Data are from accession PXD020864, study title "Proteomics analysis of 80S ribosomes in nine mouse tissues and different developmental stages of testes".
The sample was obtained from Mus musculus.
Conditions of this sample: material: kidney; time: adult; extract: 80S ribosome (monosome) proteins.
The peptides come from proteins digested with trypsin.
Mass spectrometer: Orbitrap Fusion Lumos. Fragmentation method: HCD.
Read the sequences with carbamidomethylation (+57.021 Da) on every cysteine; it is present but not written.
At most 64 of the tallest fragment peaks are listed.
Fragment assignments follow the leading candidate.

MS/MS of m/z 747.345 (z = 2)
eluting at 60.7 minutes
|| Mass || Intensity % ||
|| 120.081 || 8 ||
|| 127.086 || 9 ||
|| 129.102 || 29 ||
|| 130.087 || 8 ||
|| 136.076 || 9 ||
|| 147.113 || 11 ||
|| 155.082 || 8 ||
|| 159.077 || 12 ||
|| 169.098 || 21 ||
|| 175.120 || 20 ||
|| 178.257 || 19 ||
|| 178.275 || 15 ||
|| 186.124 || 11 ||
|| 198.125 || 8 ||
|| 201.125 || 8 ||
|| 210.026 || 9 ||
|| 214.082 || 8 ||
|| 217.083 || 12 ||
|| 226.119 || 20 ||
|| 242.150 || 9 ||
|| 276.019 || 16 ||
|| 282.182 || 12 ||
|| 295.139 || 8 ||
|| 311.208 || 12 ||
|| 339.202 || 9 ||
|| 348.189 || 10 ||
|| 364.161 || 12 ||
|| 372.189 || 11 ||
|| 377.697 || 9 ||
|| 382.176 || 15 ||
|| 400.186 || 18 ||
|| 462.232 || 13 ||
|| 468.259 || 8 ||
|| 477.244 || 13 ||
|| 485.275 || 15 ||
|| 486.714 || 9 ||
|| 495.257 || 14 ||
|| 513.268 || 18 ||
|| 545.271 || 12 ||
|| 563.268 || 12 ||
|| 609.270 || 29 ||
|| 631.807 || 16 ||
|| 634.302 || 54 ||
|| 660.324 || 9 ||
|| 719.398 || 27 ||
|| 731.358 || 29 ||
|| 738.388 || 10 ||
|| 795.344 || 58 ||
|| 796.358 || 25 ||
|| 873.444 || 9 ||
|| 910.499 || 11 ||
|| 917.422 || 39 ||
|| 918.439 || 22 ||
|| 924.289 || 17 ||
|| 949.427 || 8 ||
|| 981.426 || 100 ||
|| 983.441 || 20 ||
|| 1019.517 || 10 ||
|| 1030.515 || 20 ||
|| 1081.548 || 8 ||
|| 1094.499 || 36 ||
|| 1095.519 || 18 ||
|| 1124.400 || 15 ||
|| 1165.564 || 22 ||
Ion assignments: 147.113: y1 +K, 348.189: y4 +GSG, 462.232: y5 +N, 609.270: y6 +M[Oxidation], 795.344: y7 +W, 981.426: y8 +W, 1094.499: y9 +L, 1165.564: y10 +A, 631.807: y11²⁺ +P, 660.324: y12²⁺ +G, 400.186: b5, 513.268: b6 +L, 129.102: y1-H2O, 130.087: y1-NH3, 186.124: y2-H2O, 545.271: y6-CH4SO, 1030.515: y9-CH4SO, 214.082: b3-H2O, 382.176: b5-H2O, 495.257: b6-H2O, 372.189: a5, 485.275: a6, 226.119: int. GPA, 282.182: int. PAL, 339.202: int. GPAL, 468.259: int. PALW
Sequence: SSGPALWWM[Oxidation]NGSGK, probability 99%
Formula: C66H96N18O20S; Monoisotopic mass: 1492.6769 Da; Explained intensity: 48%; Cleavages seen: 10 of 13; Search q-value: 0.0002; Organism: Mus musculus; Order not fixed by the main ion series: G11-G13